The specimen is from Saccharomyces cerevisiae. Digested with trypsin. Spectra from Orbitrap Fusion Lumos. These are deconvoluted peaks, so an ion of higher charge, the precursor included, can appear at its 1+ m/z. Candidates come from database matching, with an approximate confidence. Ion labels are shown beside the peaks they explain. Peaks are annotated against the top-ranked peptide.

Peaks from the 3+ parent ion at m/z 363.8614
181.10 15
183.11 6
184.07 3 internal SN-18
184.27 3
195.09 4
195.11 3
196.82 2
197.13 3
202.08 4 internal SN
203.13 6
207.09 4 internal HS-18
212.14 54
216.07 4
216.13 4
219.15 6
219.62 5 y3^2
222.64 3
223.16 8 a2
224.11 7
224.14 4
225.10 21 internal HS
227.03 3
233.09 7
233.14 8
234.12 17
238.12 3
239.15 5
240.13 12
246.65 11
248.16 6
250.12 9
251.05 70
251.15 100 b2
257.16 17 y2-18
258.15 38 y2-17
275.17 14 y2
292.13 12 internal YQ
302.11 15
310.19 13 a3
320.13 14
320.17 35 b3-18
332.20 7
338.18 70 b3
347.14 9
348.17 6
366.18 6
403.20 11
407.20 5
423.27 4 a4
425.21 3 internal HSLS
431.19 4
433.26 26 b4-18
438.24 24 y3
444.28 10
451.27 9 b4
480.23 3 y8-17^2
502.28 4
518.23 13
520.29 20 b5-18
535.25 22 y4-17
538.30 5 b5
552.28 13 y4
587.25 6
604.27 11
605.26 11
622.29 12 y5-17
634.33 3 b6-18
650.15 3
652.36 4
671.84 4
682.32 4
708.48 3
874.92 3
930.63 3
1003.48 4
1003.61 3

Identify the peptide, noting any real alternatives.
LHSLSNYQK (0.99)

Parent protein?
General negative regulator of transcription subunit 4 (MOT2, P34909), residues 434 to 442.

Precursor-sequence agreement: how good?
Referenced to the computed m/z of 363.8611, the error is +0.8 ppm.

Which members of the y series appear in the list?
y2, y3 and y4.